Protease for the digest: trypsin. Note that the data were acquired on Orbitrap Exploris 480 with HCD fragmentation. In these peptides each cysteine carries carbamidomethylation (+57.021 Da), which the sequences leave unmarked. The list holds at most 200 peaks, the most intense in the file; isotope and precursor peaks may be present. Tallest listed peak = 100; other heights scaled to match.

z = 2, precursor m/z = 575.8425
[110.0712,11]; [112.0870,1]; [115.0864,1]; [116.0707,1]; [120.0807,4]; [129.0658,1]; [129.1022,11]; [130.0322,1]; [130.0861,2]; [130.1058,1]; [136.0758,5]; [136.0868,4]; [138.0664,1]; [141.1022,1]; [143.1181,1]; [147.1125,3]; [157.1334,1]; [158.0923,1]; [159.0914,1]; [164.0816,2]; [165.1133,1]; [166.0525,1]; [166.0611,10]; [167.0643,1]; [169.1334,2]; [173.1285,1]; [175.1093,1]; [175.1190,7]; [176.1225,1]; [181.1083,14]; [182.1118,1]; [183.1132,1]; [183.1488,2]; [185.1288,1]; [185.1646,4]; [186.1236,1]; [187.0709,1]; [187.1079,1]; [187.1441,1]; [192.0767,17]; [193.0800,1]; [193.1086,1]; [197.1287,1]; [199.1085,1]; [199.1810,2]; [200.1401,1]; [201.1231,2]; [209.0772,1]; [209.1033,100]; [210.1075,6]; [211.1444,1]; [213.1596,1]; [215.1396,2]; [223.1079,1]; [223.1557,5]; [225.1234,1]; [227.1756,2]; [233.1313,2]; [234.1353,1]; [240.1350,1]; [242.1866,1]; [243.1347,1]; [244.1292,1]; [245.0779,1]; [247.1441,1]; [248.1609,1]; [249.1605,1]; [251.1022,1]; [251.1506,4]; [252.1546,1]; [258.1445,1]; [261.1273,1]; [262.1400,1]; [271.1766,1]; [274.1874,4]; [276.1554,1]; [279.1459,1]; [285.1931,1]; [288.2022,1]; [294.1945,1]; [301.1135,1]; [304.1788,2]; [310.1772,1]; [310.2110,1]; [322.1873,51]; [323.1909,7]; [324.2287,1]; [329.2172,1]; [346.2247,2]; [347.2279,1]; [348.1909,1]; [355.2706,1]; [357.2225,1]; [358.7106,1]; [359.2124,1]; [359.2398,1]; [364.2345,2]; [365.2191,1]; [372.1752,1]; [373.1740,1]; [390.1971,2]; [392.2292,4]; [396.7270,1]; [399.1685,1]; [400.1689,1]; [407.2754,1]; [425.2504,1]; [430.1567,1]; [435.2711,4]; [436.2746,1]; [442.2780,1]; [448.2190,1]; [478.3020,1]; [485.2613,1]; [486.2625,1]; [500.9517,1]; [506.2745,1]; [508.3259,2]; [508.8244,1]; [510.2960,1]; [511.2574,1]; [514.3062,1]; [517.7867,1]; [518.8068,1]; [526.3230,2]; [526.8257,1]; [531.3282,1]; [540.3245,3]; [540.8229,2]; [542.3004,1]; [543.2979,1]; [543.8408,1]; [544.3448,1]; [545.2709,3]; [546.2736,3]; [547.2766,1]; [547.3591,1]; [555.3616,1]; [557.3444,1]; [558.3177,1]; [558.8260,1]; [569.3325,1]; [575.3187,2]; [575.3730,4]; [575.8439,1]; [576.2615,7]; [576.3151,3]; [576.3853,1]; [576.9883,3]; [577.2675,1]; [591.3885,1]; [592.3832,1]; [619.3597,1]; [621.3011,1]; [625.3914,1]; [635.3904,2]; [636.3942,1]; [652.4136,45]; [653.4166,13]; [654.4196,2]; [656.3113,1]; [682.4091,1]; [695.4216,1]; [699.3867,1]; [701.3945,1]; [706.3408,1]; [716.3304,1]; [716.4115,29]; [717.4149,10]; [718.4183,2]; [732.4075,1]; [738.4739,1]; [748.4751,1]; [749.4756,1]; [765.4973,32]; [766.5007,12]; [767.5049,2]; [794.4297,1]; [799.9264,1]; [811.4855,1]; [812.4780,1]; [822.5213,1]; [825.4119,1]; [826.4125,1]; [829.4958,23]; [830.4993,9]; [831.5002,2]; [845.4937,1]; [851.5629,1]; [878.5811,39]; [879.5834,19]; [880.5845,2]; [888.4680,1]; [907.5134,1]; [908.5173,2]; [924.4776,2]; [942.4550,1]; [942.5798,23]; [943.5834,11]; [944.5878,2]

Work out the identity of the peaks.
y1+ +R = 175.1190 | y2+ +L = 288.2022 | y3+ +A = 359.2398 | y4+ +M[Oxidation] = 506.2745 | y5+ +L = 619.3597 | y6+ +P = 716.4115 | y6++ = 358.7106 | y7+ +L = 829.4958 | y8+ +I = 942.5798 | y9++ +H = 540.3245 | b2+ +AH = 209.1033 | b3+ +I = 322.1873 | b4+ +L = 435.2711 | b7++ +PLM[Oxidation] = 396.7270 | y1-NH3+ = 158.0923 | y2-NH3+ = 271.1766 | y4-CH4SO+ = 442.2780 | y5-CH4SO+ = 555.3616 | y6-CH4SO+ = 652.4136 | y6-NH3+ = 699.3867 | y7-CH4SO+ = 765.4973 | y8-CH4SO+ = 878.5811 | y9-CH4SO++ = 508.3259 | b3-H2O+ = 304.1788 | a2+ = 181.1083 | a3+ = 294.1945 | a4+ = 407.2754 | precursor-CH4SO++ = 543.8408 | precursor++ = 575.8439 | internal AL-CO = 157.1334 | internal LP-CO = 183.1488 | internal AL = 185.1288 | internal IL-CO = 199.1810 | internal LP = 211.1444 | internal HI-CO = 223.1557 | internal IL = 227.1756 | internal LM[Oxidation]-CO = 233.1313 | internal HI = 251.1506 | internal LM[Oxidation] = 261.1273 | internal ILP = 324.2287 | internal HIL = 364.2345 | internal PLM[Oxidation]AL = 542.3004 | H immonium = 110.0712 | R-NH3 immonium = 112.0870 | y1+ isotope = 176.1225 | a2+ isotope = 182.1118 | b2+ isotope = 210.1075 | internal LM[Oxidation]-CO isotope = 234.1353 | internal HI isotope = 252.1546 | b3+ isotope = 323.1909 | y6++ isotope = 359.2124 | b4+ isotope = 436.2746 | y9-CH4SO++ isotope = 508.8244 | y9++ isotope = 540.8229 | precursor-CH4SO++ isotope = 544.3448 | y6-CH4SO+ isotope = 653.4166 | y6-CH4SO+ 2nd isotope = 654.4196 | y6+ isotope = 717.4149 | y6+ 2nd isotope = 718.4183 | y7-CH4SO+ isotope = 766.5007 | y7-CH4SO+ 2nd isotope = 767.5049 | y7+ isotope = 830.4993 | y7+ 2nd isotope = 831.5002 | y8-CH4SO+ isotope = 879.5834 | y8-CH4SO+ 2nd isotope = 880.5845 | y8+ isotope = 943.5834 | y8+ 2nd isotope = 944.5878

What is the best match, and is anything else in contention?
AHILPLM[Oxidation]ALR
Assignment confidence: confident, 99%